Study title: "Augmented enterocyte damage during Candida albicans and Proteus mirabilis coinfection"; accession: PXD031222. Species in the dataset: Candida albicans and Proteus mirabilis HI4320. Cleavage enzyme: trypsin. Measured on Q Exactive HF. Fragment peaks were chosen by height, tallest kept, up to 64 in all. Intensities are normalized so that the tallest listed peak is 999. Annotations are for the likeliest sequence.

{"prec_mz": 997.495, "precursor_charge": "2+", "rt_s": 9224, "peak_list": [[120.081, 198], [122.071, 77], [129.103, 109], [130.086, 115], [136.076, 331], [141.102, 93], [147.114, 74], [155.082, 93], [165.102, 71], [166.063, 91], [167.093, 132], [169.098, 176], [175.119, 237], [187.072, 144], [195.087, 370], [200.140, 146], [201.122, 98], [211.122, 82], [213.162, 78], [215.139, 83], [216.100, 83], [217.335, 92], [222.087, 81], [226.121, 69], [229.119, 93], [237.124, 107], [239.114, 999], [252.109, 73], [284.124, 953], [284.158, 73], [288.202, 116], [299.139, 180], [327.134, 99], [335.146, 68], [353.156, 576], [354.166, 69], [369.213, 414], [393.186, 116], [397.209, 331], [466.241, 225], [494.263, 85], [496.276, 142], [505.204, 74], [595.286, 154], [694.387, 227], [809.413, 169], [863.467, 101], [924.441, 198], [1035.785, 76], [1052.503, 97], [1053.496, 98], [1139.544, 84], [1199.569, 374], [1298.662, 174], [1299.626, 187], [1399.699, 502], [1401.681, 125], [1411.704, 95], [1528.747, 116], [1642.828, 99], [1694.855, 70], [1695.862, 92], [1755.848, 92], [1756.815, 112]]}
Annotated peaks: y1 +R 175.119, y6 694.387, y7 +D 809.413, y8 +D 924.441, y9 +Q 1052.503, y10 +F 1199.569, y15 1694.855, b2 +GE 187.072, b4 +IP 397.209, a4 369.213, internal-PAD 284.124, internal-PADIV 496.276, imm F 120.081, y15 iso1 1695.862
Proposed sequence: GEIPADIVFQDDTVTAFR (99%)
Mods: none; Monoisotopic mass: 1992.9793 Da; Explained intensity: 33%; Bonds covered: 9 of 17; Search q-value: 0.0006; Measured neutral mass: 1992.975 Da; Order not shown by the fragments: G1-E2, A5-V8, T13-F17
Probably mixed in: THNLEPYFESFINNLR/2 at m/z 997.49, with b2 239.114, y2 288.202, b3 353.156, b4 466.241, b5 595.286, y11 1399.699, y12 1528.747